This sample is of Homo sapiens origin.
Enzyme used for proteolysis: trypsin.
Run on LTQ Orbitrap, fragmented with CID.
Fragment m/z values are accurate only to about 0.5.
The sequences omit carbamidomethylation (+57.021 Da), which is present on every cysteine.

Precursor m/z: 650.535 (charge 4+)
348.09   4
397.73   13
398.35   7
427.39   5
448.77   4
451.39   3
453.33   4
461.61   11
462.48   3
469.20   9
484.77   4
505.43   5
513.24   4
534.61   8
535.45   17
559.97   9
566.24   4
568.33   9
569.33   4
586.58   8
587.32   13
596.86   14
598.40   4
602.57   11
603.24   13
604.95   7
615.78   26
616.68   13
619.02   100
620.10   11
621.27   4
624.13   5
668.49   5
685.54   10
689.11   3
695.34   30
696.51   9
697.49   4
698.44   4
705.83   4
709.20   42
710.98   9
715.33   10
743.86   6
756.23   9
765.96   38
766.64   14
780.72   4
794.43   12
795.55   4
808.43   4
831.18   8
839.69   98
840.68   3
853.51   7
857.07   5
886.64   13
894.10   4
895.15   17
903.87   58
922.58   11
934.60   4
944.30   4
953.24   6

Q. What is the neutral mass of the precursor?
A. The neutral mass is 2598.111 Da, from (m/z − 1.00728) × 4.

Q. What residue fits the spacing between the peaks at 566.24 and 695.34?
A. Delta = 129.10; match: glutamate (E) (residue mass 129.04).

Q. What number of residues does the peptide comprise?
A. It has 22 residues.

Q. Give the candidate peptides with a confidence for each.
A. SHEDPEVQFNWYVDGVEVHNAK - 99%

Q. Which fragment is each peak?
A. [(397.73, "b7^2"), (469.20, "b4 or y4"), (535.45, "b9^2"), (566.24, "b5"), (568.33, "y5"), (569.33, "y5 M+1"), (615.78, "y11^2"), (685.54, "b11^2"), (695.34, "b6"), (696.51, "b6 M+1"), (709.20, "y12^2"), (765.96, "y13^2"), (794.43, "b7"), (795.55, "b7 M+1"), (839.69, "y14^2"), (853.51, "y8"), (903.87, "y15^2"), (922.58, "b8"), (953.24, "y16^2")]

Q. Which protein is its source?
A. Immunoglobulin heavy constant gamma 2 (IGHG2, P01859), residues 146 to 167.